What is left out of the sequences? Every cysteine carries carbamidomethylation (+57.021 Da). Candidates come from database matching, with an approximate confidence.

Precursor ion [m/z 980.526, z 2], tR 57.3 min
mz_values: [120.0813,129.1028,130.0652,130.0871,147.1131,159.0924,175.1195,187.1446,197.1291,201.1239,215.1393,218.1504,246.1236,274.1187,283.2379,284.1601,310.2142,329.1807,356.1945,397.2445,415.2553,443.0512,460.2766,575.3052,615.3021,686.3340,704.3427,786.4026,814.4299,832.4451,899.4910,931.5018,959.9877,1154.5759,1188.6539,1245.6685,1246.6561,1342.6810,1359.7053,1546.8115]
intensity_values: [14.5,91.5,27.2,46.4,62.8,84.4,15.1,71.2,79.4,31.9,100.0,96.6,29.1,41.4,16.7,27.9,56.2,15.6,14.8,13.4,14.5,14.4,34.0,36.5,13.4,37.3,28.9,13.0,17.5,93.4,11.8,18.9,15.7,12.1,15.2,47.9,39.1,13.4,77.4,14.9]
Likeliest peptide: LTLSWNGGSLVKEDLEAK
Match probability: 0.99
Modified residues: none | Molecular formula: C87H142N22O29 | Calculated mass: 1959.0313 Da | Share of listed intensity explained: 83% | Bonds covered: 12 of 17 | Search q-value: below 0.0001 | Neutral mass: 1959.037 Da | Stretches of unproven order: L1-T2, L3-S4, G8-L10, L15-E16
Fragment ions:
147.1131 y1 +K
218.1504 y2 +A
460.2766 y4 +LE
575.3052 y5 +D
704.3427 y6 +E
832.4451 y7 +K
931.5018 y8 +V
1188.6539 y11 +GSL
1245.6685 y12 +G
1359.7053 y13 +N
215.1393 b2 +LT
415.2553 b4 +LS
129.1028 y1-H2O
130.0871 y1-NH3
201.1239 y2-NH3
329.1807 y3-H2O
686.3340 y6-H2O
814.4299 y7-H2O
1342.6810 y13-NH3
197.1291 b2-H2O
310.2142 b3-H2O
397.2445 b4-H2O
187.1446 a2
246.1236 SW-CO internal
274.1187 SW internal
159.0924 imm(W)

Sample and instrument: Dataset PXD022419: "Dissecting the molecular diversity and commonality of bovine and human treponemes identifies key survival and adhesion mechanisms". Sample details: material: cell pellet. Proteins were digested with trypsin. MS instrument: Q Exactive.